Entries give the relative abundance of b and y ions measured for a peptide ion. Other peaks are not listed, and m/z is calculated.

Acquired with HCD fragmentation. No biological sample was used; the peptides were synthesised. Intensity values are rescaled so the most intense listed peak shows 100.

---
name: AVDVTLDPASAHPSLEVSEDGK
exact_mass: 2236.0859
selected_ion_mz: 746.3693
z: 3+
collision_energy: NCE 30
mass_to_charge: [1638.761, 1523.734, 1355.644, 1268.612, 1197.575, 1060.516, 1033.997, 976.484, 963.463, 926.950, 876.431, 876.426, 819.884, 762.370, 737.880, 714.367, 713.844, 678.326, 634.810, 634.304, 535.236, 530.761, 486.256, 448.204, 385.208, 319.161, 286.140, 204.134, 171.113, 147.113]
int: [1, 7, 4, 4, 9, 35, 24, 10, 2, 50, 27, 27, 30, 100, 2, 3, 3, 6, 1, 6, 9, 1, 8, 2, 8, 6, 68, 14, 28, 8]
assignment: ["y16", "y15", "y13", "y12", "y11", "y10", "y20++", "y19++", "y9", "y18++", "y8", "y17++", "y16++", "y15++", "b15++", "b7", "y14++", "y13++", "y12++", "y6", "y5", "y10++", "b5", "y4", "b4", "y3", "b3", "y2", "b2", "y1"]

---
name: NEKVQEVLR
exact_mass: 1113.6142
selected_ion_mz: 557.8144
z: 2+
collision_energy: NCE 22
mass_to_charge: [940.510, 871.536, 827.426, 743.441, 728.357, 644.373, 599.315, 516.314, 500.793, 471.256, 436.272, 414.217, 387.271, 372.188, 288.203, 244.093, 175.119]
int: [6, 27, 3, 70, 7, 62, 8, 13, 30, 33, 100, 1, 14, 18, 9, 33, 15]
assignment: ["b8", "y7", "b7", "y6", "b6", "y5", "b5", "y4", "y8++", "b4", "y7++", "b7++", "y3", "b3", "y2", "b2", "y1"]

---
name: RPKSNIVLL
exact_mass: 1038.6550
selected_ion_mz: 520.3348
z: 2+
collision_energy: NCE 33
mass_to_charge: [908.568, 795.484, 696.415, 583.331, 454.787, 398.245, 382.256, 348.711, 292.169, 254.161, 245.186, 132.102]
int: [11, 100, 43, 18, 3, 23, 6, 25, 4, 7, 56, 15]
assignment: ["b8", "b7", "b6", "b5", "b8++", "b7++", "b3", "b6++", "b5++", "b2", "y2", "y1"]

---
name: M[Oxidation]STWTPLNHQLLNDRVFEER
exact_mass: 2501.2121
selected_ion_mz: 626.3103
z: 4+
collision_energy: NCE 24
mass_to_charge: [991.016, 940.492, 891.966, 835.442, 835.424, 785.733, 778.402, 756.722, 723.040, 709.873, 679.341, 661.013, 645.844, 627.331, 608.633, 589.302, 557.285, 519.271, 418.225, 336.122, 304.162, 235.075, 175.119]
int: [4, 19, 2, 3, 3, 14, 3, 35, 31, 5, 1, 40, 7, 100, 2, 3, 2, 3, 1, 4, 6, 23, 2]
assignment: ["y16++", "y15++", "y14++", "y6", "y13++", "y19+++", "y12++", "y18+++", "y17+++", "y11++", "y5", "y16+++", "y10++", "y15+++", "b15+++", "y9++", "y13+++", "y12+++", "y6++", "b3", "y2", "b2", "y1"]

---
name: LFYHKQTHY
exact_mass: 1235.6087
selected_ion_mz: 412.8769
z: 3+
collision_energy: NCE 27
mass_to_charge: [813.400, 676.341, 562.270, 561.282, 548.246, 528.275, 488.735, 420.188, 407.204, 338.674, 319.140, 281.145, 261.160, 182.081]
int: [7, 13, 100, 1, 4, 4, 59, 2, 30, 2, 3, 1, 5, 4]
assignment: ["y6", "y5", "y8++", "b4", "y4", "b8++", "y7++", "y3", "y6++", "y5++", "y2", "b4++", "b2", "y1"]

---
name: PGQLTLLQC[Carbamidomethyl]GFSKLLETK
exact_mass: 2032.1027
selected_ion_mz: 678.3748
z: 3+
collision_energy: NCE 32
mass_to_charge: [1310.677, 1182.619, 1022.588, 968.532, 940.021, 875.992, 819.450, 818.498, 772.419, 768.926, 723.440, 712.384, 655.842, 610.356, 603.371, 591.813, 497.272, 490.287, 396.224, 377.203, 283.140, 248.160, 155.081, 147.113]
int: [17, 34, 35, 27, 11, 33, 55, 22, 7, 22, 17, 45, 11, 30, 15, 18, 15, 16, 32, 10, 100, 61, 24, 34]
assignment: ["y11", "y10", "y9", "y17++", "y16++", "y15++", "y14++", "y7", "b14++", "y13++", "b7", "y12++", "y11++", "b6", "y5", "y10++", "b5", "y4", "b4", "y3", "b3", "y2", "b2", "y1"]

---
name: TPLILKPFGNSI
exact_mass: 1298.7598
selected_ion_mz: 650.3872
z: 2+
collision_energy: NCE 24
mass_to_charge: [1198.719, 1168.672, 1101.667, 1081.641, 988.583, 967.598, 910.576, 875.499, 762.414, 666.455, 634.320, 599.863, 584.840, 551.337, 541.324, 538.360, 537.267, 494.795, 438.253, 425.276, 390.198, 333.177, 312.192, 219.134, 199.108, 132.102]
int: [1, 4, 28, 10, 40, 4, 6, 100, 48, 16, 39, 50, 36, 12, 8, 31, 1, 1, 1, 61, 2, 1, 60, 19, 23, 3]
assignment: ["y11", "b11", "y10", "b10", "y9", "b9", "b8", "y8", "y7", "b6", "y6", "y11++", "b11++", "y10++", "b10++", "b5", "y5", "y9++", "y8++", "b4", "y4", "y3", "b3", "y2", "b2", "y1"]

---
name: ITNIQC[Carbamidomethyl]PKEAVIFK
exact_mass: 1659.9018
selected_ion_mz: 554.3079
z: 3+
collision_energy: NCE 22
mass_to_charge: [1254.651, 1219.650, 1091.592, 931.561, 774.416, 757.905, 723.892, 706.413, 684.371, 666.871, 627.829, 610.329, 578.295, 577.371, 570.325, 546.299, 466.284, 442.266, 407.265, 329.182, 294.181, 215.139, 147.113]
int: [1, 1, 1, 1, 64, 1, 100, 1, 1, 13, 1, 13, 1, 1, 1, 4, 1, 2, 1, 3, 2, 22, 1]
assignment: ["b11", "y10", "y9", "y8", "y13++", "b13++", "y12++", "y6", "b12++", "y11++", "b11++", "y10++", "b10++", "y5", "b5", "y9++", "y8++", "b4", "y3", "b3", "y2", "b2", "y1"]